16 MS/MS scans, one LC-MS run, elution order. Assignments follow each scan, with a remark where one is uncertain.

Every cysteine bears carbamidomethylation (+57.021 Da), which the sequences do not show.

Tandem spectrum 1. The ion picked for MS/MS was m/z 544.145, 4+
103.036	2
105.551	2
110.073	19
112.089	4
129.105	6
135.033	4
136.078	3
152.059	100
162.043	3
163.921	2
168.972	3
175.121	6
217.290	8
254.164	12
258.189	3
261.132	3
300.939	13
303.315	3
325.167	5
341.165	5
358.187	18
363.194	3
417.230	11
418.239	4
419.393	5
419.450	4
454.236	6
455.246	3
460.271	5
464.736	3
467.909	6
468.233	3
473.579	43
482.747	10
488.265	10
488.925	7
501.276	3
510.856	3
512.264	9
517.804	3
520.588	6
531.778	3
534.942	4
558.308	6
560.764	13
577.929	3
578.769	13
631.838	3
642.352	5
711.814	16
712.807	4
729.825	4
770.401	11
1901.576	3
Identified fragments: nothing assigned
Proposed peptides: no reliable match

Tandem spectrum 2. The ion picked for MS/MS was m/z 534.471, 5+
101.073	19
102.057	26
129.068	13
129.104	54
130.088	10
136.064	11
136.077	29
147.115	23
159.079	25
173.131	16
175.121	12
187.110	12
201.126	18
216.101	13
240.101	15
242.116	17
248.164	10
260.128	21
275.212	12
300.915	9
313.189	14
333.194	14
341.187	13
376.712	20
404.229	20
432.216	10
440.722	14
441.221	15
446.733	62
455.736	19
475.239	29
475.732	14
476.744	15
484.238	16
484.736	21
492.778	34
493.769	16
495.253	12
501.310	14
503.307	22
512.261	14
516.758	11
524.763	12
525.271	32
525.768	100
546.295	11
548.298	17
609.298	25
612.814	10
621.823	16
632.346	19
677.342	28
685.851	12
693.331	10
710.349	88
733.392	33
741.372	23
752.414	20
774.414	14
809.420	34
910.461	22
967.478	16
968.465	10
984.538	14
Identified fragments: 147.115 = y1 | 275.212 = y2 | 501.310 = y4 | 492.778 = y8++ | 621.823 = y10++ | 685.851 = y11++ | 129.104 = y1-H2O | 130.088 = y1-NH3 | 548.298 = y9-H2O++ | 612.814 = y10-H2O++ | 677.342 = y11-NH3++ | 741.372 = y12-NH3++ | 476.744 = b9-H2O++ | 512.261 = b10-H2O++ | 710.349 = int(PEKEPE) | 101.073 = Imm-Q | 102.057 = Imm-E | 136.077 = Imm-Y
Proposed peptides:
* IGGQHLNYSAEQQEEPEKEPEKK, high
Calculated monoisotopic mass: 2667.2776 Da | Bonds covered: 6 of 22 | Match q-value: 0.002
Further peaks fit a co-eluting peptide: VSM[Oxidation]TEVAGTR, charge 2, m/z 533.77; its peaks: 175.121 = y1 | 187.110 = b2 | 333.194 = y3 | 404.229 = y4 | 632.346 = y6 | 733.392 = y7

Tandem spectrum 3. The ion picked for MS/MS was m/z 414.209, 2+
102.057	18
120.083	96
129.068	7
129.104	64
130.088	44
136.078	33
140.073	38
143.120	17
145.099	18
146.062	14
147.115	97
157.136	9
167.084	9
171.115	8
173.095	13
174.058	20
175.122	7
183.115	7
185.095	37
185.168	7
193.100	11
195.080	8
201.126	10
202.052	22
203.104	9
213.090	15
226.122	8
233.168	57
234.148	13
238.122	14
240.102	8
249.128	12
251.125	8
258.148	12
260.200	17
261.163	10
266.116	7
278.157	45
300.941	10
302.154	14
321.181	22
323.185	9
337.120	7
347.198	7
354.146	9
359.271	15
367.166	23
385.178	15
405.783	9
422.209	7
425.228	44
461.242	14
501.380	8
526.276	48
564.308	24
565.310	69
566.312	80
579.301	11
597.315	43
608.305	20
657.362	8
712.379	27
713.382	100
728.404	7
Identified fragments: 147.115 = y1 | 278.157 = y2 | 425.228 = y3 | 526.276 = y4 | 597.315 = y5 | 129.104 = y1-H2O | 130.088 = y1-NH3 | 579.301 = y5-H2O | 213.090 = b2-H2O | 385.178 = b4-H2O | 102.057 = a1 | 203.104 = a2 | 120.083 = Imm-F
Proposed peptides:
* ETATFMK, high
Calculated monoisotopic mass: 826.3895 Da | Bonds covered: 5 of 6 | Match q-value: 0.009 | Organism: Brochothrix thermosphacta

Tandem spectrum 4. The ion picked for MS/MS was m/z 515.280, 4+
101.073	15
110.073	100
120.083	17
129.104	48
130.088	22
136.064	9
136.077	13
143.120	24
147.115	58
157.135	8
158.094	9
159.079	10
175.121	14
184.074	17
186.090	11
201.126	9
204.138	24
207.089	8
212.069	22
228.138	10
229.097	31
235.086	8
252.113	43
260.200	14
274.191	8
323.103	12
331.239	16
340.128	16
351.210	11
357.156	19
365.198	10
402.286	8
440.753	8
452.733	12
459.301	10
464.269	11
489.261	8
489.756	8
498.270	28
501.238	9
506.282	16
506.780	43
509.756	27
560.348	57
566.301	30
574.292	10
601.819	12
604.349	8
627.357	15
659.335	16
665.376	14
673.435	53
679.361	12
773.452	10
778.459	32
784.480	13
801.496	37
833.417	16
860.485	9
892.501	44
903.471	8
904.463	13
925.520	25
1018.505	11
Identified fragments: nothing assigned
Proposed peptides: no peptide assigned

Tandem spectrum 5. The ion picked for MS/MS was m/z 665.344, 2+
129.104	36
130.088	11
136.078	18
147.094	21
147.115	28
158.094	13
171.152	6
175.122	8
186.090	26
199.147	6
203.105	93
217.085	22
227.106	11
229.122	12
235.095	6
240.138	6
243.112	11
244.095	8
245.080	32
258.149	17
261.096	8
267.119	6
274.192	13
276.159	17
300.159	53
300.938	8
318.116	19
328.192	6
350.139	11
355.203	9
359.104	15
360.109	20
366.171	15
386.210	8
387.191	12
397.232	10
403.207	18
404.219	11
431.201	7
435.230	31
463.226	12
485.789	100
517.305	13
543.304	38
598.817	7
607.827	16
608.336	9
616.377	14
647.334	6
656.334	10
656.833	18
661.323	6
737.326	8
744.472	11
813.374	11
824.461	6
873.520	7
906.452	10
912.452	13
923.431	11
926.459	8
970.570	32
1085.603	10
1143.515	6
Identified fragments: nothing assigned
Proposed peptides: no peptide assigned

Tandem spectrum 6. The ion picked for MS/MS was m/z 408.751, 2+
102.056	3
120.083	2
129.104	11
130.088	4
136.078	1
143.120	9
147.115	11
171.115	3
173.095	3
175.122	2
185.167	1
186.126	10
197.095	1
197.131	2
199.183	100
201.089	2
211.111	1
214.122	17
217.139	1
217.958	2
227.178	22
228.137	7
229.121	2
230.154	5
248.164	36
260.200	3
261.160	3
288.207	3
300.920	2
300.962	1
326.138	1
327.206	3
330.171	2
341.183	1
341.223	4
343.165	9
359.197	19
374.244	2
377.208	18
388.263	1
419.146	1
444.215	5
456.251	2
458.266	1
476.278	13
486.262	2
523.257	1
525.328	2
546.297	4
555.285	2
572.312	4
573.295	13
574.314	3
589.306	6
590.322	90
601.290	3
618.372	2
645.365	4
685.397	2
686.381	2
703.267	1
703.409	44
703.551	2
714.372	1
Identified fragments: 147.115 = y1 | 248.164 = y2 | 377.208 = y3 | 476.278 = y4 | 590.322 = y5 | 703.409 = y6 | 227.178 = b2 | 341.223 = b3 | 129.104 = y1-H2O | 130.088 = y1-NH3 | 230.154 = y2-H2O | 359.197 = y3-H2O | 458.266 = y4-H2O | 572.312 = y5-H2O | 573.295 = y5-NH3 | 685.397 = y6-H2O | 686.381 = y6-NH3 | 199.183 = a2 | 186.126 = int(NV-CO) | 211.111 = int(VE-H2O) | 214.122 = int(NV) | 228.137 = int(LN) | 229.121 = int(VE) | 327.206 = int(LNV) | 330.171 = int(VET) | 343.165 = int(NVE) | 444.215 = int(NVET) | 456.251 = int(LNVE) | 102.056 = Imm-E
Proposed peptides:
* LLNVETK, high
Calculated monoisotopic mass: 815.4753 Da | Bonds covered: 6 of 6 | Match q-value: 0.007 | Organism: Brochothrix thermosphacta

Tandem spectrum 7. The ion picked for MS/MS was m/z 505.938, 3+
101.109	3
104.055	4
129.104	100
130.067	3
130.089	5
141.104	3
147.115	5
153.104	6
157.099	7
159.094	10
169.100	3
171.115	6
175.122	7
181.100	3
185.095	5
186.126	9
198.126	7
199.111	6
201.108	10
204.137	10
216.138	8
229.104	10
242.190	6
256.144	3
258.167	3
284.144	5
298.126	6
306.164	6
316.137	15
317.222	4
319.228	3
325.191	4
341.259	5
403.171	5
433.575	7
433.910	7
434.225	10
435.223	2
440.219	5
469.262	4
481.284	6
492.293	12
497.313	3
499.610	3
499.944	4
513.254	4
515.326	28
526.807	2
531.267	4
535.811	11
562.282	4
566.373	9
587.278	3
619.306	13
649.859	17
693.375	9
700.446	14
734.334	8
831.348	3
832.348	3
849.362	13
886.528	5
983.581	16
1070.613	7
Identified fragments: nothing assigned
Proposed peptides: unassigned

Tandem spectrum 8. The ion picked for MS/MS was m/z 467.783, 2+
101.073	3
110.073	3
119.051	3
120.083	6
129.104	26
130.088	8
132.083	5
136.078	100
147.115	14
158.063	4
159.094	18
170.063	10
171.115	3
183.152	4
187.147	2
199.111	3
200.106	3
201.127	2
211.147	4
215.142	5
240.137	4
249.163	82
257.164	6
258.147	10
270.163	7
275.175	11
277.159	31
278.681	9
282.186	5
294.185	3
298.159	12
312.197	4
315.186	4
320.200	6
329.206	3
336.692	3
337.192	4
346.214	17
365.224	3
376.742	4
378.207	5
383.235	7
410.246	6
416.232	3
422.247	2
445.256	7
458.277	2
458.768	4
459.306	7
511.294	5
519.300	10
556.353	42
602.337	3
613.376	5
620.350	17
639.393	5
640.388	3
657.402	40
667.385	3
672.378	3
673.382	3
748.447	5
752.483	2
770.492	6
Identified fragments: nothing assigned
Proposed peptides: not identified

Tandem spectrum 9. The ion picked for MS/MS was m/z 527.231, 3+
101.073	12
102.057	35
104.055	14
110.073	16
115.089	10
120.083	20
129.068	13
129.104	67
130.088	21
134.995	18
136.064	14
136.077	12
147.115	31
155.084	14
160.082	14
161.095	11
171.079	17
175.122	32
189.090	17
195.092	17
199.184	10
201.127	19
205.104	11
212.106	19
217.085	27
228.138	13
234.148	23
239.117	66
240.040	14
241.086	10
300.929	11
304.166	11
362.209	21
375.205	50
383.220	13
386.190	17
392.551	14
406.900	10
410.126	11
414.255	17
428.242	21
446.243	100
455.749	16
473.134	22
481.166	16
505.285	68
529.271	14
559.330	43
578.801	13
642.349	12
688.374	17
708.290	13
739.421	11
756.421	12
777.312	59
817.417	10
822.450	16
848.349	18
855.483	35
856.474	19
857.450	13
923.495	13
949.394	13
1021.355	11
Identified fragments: nothing assigned
Proposed peptides: not identified

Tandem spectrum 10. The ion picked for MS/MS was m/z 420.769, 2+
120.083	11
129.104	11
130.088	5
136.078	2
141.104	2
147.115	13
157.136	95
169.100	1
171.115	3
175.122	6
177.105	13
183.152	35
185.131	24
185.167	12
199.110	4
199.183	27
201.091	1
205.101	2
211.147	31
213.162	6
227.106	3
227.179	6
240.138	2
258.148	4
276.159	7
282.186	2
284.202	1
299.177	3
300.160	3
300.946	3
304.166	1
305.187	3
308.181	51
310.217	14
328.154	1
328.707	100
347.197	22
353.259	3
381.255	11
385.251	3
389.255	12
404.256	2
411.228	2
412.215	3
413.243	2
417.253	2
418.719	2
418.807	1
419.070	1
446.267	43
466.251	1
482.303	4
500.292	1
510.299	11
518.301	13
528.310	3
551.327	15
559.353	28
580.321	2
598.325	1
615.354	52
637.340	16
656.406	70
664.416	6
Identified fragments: 147.115 = y1 | 276.159 = y2 | 347.197 = y3 | 446.267 = y4 | 559.353 = y5 | 656.406 = y6 | 328.707 = y6++ | 385.251 = y7++ | 185.131 = b2 | 282.186 = b3 | 129.104 = y1-H2O | 130.088 = y1-NH3 | 258.148 = y2-H2O | 157.136 = a2 | 171.115 = int(VA) | 183.152 = int(LP-CO) | 185.167 = int(LV-CO) | 201.091 = int(AE) | 211.147 = int(LP) | 213.162 = int(LV) | 284.202 = int(LVA) | 300.160 = int(VAE) | 310.217 = int(PLV) | 381.255 = int(PLVA) | 413.243 = int(LVAE) | 510.299 = int(PLVAE)
Proposed peptides:
* ALPLVAEK, very high
Calculated monoisotopic mass: 839.5117 Da | Bonds covered: 7 of 7 | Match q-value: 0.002 | Organism: Brochothrix thermosphacta

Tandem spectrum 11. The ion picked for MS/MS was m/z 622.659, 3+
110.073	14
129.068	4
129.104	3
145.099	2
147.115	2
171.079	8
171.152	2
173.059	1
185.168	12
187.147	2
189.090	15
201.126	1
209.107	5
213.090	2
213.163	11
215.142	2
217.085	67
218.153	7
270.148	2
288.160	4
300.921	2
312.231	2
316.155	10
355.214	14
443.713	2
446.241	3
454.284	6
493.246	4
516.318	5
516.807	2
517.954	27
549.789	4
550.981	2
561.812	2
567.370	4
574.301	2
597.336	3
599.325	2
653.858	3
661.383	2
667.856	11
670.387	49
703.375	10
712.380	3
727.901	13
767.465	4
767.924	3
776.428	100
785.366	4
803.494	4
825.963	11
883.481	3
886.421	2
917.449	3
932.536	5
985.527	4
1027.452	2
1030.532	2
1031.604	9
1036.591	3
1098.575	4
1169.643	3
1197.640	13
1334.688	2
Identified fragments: nothing assigned
Proposed peptides: no reliable match

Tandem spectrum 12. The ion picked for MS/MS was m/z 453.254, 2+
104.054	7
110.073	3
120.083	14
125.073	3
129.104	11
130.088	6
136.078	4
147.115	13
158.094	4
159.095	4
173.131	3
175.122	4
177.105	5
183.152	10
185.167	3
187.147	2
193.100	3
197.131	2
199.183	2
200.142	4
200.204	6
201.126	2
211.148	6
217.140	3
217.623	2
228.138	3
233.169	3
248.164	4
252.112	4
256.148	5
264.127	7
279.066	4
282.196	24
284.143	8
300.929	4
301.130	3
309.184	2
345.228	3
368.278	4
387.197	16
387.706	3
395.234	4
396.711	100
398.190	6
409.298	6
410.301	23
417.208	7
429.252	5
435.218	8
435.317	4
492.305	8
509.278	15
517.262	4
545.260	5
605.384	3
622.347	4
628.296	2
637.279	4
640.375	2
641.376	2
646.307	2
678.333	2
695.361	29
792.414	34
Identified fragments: 147.115 = y1 | 248.164 = y2 | 395.234 = y3 | 509.278 = y4 | 695.361 = y5 | 792.414 = y6 | 396.711 = y6++ | 211.148 = b2 | 129.104 = y1-H2O | 130.088 = y1-NH3 | 678.333 = y5-NH3 | 387.706 = y6-H2O++ | 183.152 = a2 | 256.148 = int(PW-CO) | 284.143 = int(PW) | 398.190 = int(PWN) | 545.260 = int(PWNF) | 646.307 = int(PWNFT) | 120.083 = Imm-F | 159.095 = Imm-W
Proposed peptides:
* IPWNFTK, very high
Calculated monoisotopic mass: 904.4807 Da | Bonds covered: 6 of 6 | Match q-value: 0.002

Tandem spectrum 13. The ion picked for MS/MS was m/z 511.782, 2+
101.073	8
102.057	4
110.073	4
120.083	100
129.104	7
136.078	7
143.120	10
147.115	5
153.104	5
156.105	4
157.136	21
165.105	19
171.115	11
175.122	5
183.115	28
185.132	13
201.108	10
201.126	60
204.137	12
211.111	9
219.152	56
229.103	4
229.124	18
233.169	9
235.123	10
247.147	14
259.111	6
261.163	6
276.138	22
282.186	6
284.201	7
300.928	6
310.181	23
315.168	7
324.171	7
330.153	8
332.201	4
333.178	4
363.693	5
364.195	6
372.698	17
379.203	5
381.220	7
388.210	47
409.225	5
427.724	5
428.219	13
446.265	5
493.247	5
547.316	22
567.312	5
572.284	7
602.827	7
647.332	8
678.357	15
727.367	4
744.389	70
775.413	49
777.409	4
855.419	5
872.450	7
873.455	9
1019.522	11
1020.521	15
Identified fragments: nothing assigned
Proposed peptides: none found

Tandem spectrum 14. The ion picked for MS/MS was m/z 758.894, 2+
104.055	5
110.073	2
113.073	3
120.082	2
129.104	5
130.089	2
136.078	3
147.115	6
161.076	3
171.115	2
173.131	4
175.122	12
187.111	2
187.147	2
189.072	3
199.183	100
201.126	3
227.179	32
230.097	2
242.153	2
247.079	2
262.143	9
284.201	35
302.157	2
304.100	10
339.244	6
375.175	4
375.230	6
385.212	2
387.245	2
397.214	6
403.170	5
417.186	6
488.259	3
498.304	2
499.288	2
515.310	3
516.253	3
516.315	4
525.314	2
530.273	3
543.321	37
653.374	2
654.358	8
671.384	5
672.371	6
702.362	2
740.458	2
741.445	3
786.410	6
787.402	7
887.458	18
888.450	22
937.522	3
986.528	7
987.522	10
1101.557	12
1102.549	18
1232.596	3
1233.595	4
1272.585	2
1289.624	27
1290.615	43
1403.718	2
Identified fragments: 147.115 = y1 | 654.358 = y5 | 1232.596 = y10 | 1289.624 = y11 | 130.089 = y1-NH3 | 1272.585 = y11-NH3 | 104.055 = Imm-M | 120.082 = Imm-F | 136.078 = Imm-Y | 1233.595 = y10 isotope
Proposed peptides:
* NIGFM[Oxidation]IGNYRSTK, very low

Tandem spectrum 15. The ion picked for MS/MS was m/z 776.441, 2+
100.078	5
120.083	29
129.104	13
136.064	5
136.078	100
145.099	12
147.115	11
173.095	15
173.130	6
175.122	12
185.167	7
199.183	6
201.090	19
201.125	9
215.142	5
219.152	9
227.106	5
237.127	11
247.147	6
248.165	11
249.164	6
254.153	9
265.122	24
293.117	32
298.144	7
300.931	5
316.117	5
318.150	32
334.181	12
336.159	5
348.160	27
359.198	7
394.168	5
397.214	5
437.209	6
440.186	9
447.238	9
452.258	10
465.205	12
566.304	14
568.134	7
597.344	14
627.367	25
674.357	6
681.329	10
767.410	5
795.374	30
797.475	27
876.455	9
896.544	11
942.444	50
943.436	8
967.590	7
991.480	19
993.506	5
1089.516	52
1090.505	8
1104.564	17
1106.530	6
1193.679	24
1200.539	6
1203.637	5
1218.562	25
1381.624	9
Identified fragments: 175.122 = y1 | 627.367 = y6 | 797.475 = y8 | 896.544 = y9 | 967.590 = y10 | 1193.679 = y12 | 597.344 = y12++ | 359.198 = b4 | 254.153 = b3-H2O
Proposed peptides:
* ASLSPEAVGLPLGGQR, high
Calculated monoisotopic mass: 1550.8417 Da | Bonds covered: 6 of 15 | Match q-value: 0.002 | Organism: Brochothrix thermosphacta
Further peaks fit a co-eluting peptide: ATYEFFNDNGFTK, charge 2, m/z 777.36; its peaks: 147.115 = y1 | 173.095 = b2 | 248.165 = y2 | 336.159 = b3 | 452.258 = y4 | 465.205 = b4 | 566.304 = y5 | 681.329 = y6 | 795.374 = y7 | 942.444 = y8 | 1089.516 = y9 | 1218.562 = y10 | 1381.624 = y11

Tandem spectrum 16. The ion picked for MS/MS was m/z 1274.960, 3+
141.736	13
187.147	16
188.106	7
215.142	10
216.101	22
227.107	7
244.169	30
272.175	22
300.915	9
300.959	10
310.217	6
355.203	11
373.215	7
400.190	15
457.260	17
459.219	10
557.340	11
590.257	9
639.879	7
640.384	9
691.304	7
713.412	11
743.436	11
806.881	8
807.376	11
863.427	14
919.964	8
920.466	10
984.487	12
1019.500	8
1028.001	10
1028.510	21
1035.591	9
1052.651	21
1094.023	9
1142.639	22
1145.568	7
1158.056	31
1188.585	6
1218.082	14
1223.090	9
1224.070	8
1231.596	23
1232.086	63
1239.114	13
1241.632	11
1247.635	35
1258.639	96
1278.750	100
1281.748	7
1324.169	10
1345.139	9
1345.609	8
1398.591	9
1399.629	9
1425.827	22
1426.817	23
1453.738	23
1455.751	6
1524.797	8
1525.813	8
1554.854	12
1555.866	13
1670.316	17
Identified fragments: nothing assigned
Proposed peptides: no peptide assigned

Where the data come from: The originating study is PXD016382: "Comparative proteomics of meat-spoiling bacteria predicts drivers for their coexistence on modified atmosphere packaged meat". Conditions of this sample: material: bacterial cells; medium: meat simulation medium; time: exponential growth phase. Proteins were cut into peptides with trypsin. MS/MS on Q Exactive HF-X, fragmentation by HCD.